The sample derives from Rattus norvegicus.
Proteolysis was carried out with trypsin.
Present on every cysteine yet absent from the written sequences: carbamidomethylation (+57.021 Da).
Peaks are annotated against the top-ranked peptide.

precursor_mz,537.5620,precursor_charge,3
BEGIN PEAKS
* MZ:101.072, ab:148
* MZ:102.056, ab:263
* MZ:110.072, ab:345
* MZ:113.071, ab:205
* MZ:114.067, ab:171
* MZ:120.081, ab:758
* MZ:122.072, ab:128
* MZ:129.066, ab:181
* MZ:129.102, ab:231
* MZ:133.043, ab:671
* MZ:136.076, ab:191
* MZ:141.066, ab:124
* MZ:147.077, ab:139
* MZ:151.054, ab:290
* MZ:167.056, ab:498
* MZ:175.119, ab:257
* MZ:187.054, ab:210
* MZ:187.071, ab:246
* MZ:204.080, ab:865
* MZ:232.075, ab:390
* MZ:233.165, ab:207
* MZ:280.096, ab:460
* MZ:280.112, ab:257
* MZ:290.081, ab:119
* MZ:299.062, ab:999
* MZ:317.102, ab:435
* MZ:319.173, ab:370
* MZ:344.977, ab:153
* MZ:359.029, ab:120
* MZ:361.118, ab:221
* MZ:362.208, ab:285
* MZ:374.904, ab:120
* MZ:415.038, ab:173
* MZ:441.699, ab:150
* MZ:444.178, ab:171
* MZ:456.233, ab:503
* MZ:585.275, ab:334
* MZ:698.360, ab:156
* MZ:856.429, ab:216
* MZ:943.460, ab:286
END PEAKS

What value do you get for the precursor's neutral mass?
Multiplying (m/z − 1.00728) by 3 gives a neutral mass of 1609.664 Da.

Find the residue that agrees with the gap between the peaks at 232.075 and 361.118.
The gap amounts to 129.043; the matching residue is glutamate (E) at residue mass 129.043.

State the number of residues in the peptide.
It contains 14 residues.

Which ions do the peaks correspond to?
102.056  E immonium
110.072  H immonium
120.081  F immonium
133.043  a1
175.119  y1
204.080  a2
232.075  b2
290.081  int. EC
319.173  y3
361.118  b3
456.233  y4
585.275  y5
698.360  y6
856.429  y8
943.460  y9

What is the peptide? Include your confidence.
CAECFSGTIEHGSR [almost certain]